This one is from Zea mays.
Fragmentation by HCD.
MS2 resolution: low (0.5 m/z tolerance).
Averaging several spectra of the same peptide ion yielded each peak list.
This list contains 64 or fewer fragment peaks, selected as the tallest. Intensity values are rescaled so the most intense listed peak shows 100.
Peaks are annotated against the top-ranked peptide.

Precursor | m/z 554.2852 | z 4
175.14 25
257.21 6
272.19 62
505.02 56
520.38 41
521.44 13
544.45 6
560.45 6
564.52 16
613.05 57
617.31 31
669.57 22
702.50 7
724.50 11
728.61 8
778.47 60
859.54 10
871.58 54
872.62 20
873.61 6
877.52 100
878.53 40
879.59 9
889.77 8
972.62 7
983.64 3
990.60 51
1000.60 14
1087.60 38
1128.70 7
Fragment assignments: y_1+ +R = 175.14; y_2+ +P = 272.19; y_4+ +TF = 520.38; y_6+ +EE = 778.47; y_7+ +V = 877.52; y_8+ +I = 990.60; y_9++ +H = 564.52; b_5+ = 617.31; b_9+ = 1087.60; b_9++ = 544.45; b_10++ +H = 613.05; b_11++ +I = 669.57; y_7-H2O+ = 859.54; y_8-H2O+ = 972.62; b_15-H2O++ = 889.77; a_6+ = 702.50; y_4+ M+1 = 521.44; y_7+ M+1 = 878.53
Putative peptide: SEDERIPLFHIVEETFPR
ID confidence: 90%
Modifications: none; Elemental formula: C100H152N26O31; Theoretical neutral mass: 2213.1117 Da; Explained intensity: 75%; Bond coverage: 8 of 17